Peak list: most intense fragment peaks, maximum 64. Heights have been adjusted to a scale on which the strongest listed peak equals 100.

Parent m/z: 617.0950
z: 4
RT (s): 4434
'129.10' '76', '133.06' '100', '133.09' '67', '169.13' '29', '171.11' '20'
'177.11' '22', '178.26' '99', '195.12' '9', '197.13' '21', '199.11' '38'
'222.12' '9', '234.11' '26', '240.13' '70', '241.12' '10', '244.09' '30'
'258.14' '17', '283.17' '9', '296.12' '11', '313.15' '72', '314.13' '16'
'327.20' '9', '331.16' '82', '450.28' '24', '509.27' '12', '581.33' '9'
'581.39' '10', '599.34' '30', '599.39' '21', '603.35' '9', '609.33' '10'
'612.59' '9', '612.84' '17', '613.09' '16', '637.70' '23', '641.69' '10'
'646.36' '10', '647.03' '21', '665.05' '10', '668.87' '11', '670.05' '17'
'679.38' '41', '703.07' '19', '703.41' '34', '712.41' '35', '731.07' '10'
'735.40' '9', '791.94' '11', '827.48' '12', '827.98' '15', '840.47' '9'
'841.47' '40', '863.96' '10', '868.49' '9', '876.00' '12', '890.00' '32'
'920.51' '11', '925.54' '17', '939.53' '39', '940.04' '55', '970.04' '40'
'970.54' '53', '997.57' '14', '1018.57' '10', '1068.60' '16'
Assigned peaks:
mz,ion
133.06,y1
234.11,y2
331.16,y3
258.14,b2
668.87,b11^2
863.96,b14^2
920.51,b15^2
970.04,b16^2
647.03,b16^3
1018.57,b17^2
712.41,b18^3
313.15,y3-H2O
314.13,y3-NH3
509.27,y5-H2O
240.13,b2-H2O
241.12,b2-NH3
327.20,a3
612.59,parent-H2O^4
612.84,parent-NH3^4
613.09,parent-NH3^4 iso1
970.54,b16^2 iso1
Sequence: KEPGLQIWRVEKFDLVPVPTN (prob. 0.99)
Modified residues: none
Molecular formula: C115H181N29O31
Theoretical neutral mass: 2464.3478 Da
Matched intensity: 39%
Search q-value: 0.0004
Order not shown by the fragments: K1-E2, P3-E11, K12-D14

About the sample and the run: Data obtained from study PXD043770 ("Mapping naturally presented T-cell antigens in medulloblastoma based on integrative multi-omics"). Organism of origin: Homo sapiens. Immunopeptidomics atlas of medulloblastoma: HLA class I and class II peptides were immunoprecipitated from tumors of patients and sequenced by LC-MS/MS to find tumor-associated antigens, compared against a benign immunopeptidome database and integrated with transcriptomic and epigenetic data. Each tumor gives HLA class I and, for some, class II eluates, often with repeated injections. Sample details: material: brain tumor tissue; clinical group: medulloblastoma; extract: HLA class II immunoprecipitation (Tü39 and L243). Digestion: none; peptides measured without protease treatment. The spectra come from Orbitrap Fusion Lumos, and fragmentation was by HCD.